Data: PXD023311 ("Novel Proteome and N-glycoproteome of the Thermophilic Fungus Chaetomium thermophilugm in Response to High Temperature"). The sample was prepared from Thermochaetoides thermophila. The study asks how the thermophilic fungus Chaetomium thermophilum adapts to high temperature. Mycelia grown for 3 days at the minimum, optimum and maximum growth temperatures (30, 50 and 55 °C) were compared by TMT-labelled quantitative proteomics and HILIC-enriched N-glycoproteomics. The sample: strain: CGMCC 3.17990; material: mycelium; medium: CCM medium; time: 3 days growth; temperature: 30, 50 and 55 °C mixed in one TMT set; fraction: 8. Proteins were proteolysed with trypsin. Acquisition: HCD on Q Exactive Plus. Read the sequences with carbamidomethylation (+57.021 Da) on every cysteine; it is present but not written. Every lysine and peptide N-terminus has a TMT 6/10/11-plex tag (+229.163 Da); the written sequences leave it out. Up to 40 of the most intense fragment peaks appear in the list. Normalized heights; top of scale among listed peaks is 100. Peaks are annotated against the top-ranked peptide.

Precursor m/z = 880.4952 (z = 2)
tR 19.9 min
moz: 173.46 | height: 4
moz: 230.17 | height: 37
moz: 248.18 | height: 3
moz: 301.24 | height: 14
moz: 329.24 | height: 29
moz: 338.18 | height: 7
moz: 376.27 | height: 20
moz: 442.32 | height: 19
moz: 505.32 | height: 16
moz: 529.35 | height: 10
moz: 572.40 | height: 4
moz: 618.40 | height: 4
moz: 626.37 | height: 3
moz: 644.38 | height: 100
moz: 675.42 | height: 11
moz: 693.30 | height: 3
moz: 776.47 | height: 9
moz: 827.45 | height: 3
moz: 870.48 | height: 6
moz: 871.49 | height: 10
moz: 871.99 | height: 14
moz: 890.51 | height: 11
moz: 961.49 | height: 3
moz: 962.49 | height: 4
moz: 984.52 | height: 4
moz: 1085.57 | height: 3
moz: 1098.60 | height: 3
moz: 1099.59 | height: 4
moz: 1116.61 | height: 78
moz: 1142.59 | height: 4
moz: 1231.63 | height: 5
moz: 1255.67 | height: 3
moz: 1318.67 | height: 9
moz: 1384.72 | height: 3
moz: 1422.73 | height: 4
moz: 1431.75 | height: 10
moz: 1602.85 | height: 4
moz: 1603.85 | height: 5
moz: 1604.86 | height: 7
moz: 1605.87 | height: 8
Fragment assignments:
376.27  y1
505.32  y2
618.40  y3
675.42  y4
776.47  y5
890.51  y6
1116.61  y8
1231.63  y9
1318.67  y10
1431.75  y11
329.24  b1
442.32  b2
529.35  b3
644.38  b4
870.48  b6
984.52  b7
1085.57  b8
1142.59  b9
1255.67  b10
1384.72  b11
1098.60  y8-H2O
1099.59  y8-NH3
626.37  b4-H2O
301.24  a1
871.49  parent-H2O^2+
230.17  whole tag
871.99  parent-H2O^2+ iso1
Ranked matches:
1. VLSDPENTGIEK 99%
PTMs: only the fixed ones | Elemental formula: C71[13C]8H132N16[15N]2O26 | Calculated mass: 1758.9769 Da | Backbone bonds with an ion: 10 of 11 | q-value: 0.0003 | Protein match: Isoleucine--tRNA ligase, cytoplasmic (CTHT_0007350, G0RYN8) | Location: 1011-1022 | Taxon: Chaetomium thermophilum | Observed mass: 1758.976 Da | Order not shown by the fragments: P5-E6